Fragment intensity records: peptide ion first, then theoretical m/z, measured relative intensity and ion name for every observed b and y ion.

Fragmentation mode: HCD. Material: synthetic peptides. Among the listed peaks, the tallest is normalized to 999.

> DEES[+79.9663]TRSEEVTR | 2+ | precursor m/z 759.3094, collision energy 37
175.119 979 y1+
245.077 320 b2+
276.167 290 y2+
375.235 579 y3+
438.730 180 y7++
489.254 999 y8++
504.278 350 y4+
720.352 739 y6+

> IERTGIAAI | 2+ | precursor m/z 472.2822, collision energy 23
132.102 490 y1+
203.139 430 y2+
243.134 30 b2+
274.176 70 y3+
335.698 20 b6++
371.216 170 b7++
399.235 40 b3+
406.735 270 b8++
500.283 10 b4+
545.329 10 y6+
557.304 30 b5+
670.388 290 b6+
701.430 70 y7+
741.425 819 b7+
812.462 999 b8+
830.473 60 y8+

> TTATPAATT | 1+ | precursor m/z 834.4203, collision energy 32
203.103 160 b2+
274.140 190 b3+
375.187 140 b4+
460.240 999 y5+
543.277 90 b6+
561.288 150 y6+

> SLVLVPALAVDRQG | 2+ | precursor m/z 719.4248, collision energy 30
201.123 140 b2+
300.192 430 b3+
360.199 50 y3+
413.276 300 b4+
463.756 60 y9++
475.226 20 y4+
512.344 60 b5+
574.294 30 y5+
645.331 50 y6+
758.416 30 y7+
829.453 20 y8+
926.505 999 y9+
1025.574 90 y10+
1138.658 70 y11+
1237.726 10 y12+

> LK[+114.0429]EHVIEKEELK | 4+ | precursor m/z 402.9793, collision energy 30
147.113 999 y1+
260.197 709 y2+
388.213 120 y6++
444.755 490 y7++
494.290 180 y8++
518.282 629 y4+
546.314 410 b8++
562.819 330 y9++
622.331 190 b4+
627.340 350 y10++
646.377 420 y5+
775.420 719 y6+
888.504 440 y7+